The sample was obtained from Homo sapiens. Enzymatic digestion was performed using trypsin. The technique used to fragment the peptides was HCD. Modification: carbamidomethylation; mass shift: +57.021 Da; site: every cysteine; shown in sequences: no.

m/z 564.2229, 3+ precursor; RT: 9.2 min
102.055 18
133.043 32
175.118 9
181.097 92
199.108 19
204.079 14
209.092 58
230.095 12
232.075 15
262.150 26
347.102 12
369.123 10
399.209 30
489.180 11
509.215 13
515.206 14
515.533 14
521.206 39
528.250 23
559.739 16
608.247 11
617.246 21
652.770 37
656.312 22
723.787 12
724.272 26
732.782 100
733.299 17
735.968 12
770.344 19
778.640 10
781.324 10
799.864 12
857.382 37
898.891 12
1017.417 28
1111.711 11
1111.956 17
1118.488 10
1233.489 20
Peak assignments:
102.055 → a(1)
133.043 → imm(C(cam))
175.118 → y(1)
199.108 → a(2)
204.079 → internal CA-CO
209.092 → b(2)-H2O
232.075 → internal CA
262.150 → y(2)
347.102 → internal CAD
369.123 → b(3)-H2O
399.209 → y(3)
509.215 → y(8)²⁺
521.206 → y(13)³⁺
528.250 → y(4)
559.739 → y(9)²⁺
608.247 → y(10)-H2O²⁺
617.246 → y(10)²⁺
652.770 → y(11)²⁺
656.312 → y(5)
723.787 → y(12)-H2O²⁺
724.272 → y(12)-NH3²⁺
732.782 → y(12)²⁺
770.344 → y(6)
781.324 → y(13)²⁺
857.382 → y(7)
1017.417 → y(8)
1233.489 → y(10)
Best match: (+42.01)-SPCADTCSNQEHSR (99%)
Theoretical neutral mass: 1689.6471 Da | Matched intensity: 73% | Cleavages seen: 13 of 13 | Measured neutral mass: 1689.647 Da | Stretches of unproven order: none